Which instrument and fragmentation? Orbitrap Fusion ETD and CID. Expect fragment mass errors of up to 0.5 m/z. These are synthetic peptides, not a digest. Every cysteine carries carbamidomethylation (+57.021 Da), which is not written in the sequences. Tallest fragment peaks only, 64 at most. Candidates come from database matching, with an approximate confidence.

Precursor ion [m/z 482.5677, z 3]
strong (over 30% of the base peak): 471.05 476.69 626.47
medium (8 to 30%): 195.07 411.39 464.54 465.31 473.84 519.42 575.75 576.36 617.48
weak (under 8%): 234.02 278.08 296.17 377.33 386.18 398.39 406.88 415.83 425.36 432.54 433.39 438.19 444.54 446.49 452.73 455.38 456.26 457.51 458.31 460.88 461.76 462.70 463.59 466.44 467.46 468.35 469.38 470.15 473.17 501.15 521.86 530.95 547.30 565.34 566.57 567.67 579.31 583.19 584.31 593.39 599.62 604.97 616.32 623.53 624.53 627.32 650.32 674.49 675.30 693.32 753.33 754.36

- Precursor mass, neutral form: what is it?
  The calculation (m/z − 1.00728) × 3 returns 1444.681 Da.

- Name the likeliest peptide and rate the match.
  GHTLGVQHDDNPR (99%)

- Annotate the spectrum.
  b2 at 195.07, b3 at 296.17, y6^2 at 377.33, y3 at 386.18, p-18^3 at 476.69, y4 at 501.15, y9^2 at 519.42, b6 at 565.34, y10^2 at 575.75, y5 at 616.32, y11-18^2 at 617.48, y11^2 at 626.47, y6 at 753.33, y6 isotope at 754.36